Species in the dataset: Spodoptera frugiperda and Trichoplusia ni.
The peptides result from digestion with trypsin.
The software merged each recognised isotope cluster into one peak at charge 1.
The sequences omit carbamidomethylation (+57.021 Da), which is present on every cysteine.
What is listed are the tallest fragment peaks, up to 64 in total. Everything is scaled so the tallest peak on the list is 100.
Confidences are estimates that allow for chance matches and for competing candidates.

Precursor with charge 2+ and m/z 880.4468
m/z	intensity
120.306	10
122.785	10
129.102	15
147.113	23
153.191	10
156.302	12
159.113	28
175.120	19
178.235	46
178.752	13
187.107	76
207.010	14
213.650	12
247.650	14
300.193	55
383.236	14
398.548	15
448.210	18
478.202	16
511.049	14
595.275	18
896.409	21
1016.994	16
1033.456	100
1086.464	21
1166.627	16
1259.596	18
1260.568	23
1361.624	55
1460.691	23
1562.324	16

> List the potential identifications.
1. SVIVTNIHSDVFGDEK (prob. 99%)

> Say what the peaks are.
  129.10 y1-H2O
  147.11 y1
  159.11 a2
  187.11 b2
  300.19 b3
  448.21 y4
  595.28 y5
  896.41 y8
  1033.46 y9
  1260.57 y11
  1361.62 y12
  1460.69 y13